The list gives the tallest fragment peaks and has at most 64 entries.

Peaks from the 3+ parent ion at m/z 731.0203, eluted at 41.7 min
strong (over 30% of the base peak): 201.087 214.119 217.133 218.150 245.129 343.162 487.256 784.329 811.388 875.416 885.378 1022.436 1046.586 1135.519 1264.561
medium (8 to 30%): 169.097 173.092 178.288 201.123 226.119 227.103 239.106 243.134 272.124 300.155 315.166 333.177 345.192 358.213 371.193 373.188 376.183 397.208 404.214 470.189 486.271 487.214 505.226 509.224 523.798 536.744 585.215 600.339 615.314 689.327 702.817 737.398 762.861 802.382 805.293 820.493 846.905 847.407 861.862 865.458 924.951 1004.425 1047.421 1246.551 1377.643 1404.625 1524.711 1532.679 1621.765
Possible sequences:
1. AAAEVGAPFIEIHTGC(+57.02)YADAK	0.99
Modifications: carbamidomethylation on C16
Molecular formula: C97H147N25O31S
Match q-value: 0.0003
Protein match: Pyridoxine 5'-phosphate synthase (pdxJ, P0A795)
Location: 143-163
Species: Escherichia coli
Neutral mass: 2190.039 Da
Fragment assignments: {"811.388": "y14++", "1022.436": "y9", "343.162": "b4", "218.150": "y2", "214.119": "b3", "201.087": "internal AE", "885.378": "y8", "1264.561": "y11", "1135.519": "y10", "245.129": "internal PF", "487.256": "internal PFIE", "875.416": "y16++", "784.329": "y7", "217.133": "internal PF-CO", "272.124": "internal AAE", "315.166": "y3-H2O", "169.097": "internal AP", "1377.643": "y12", "300.155": "internal AEV", "358.213": "internal PFI", "924.951": "y17++", "802.382": "y14-H2O++", "689.327": "y12++", "173.092": "internal AE-CO", "371.193": "internal AAEV", "600.339": "internal PFIEI", "333.177": "y3", "1621.765": "y14", "847.407": "y15++ isotope", "1004.425": "y9-H2O", "1246.551": "y11-H2O", "737.398": "internal PFIEIH", "201.123": "y2-NH3", "373.188": "internal GAPF", "404.214": "y4", "1524.711": "y13", "762.861": "y13++", "846.905": "y15++", "243.134": "internal IE", "226.119": "internal GAP"}

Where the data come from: Taxon: Escherichia coli. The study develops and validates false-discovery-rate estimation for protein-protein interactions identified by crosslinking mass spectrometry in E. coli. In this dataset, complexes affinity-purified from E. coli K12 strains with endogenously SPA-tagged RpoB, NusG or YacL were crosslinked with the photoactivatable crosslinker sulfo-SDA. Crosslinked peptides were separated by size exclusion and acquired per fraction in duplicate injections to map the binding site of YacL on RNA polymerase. Sample details: run type: fraction series; strain: K12; material: affinity pull-down eluate from cell lysate; genotype: SPA-tagged yacL; treatment: anti-FLAG pull-down, bait YacL; extract: sulfo-SDA crosslinked tryptic peptides, peptide size exclusion fraction; fraction: SEC fraction 08. Digestion of the proteins employed trypsin. Mass spectrometer: Orbitrap Fusion Lumos.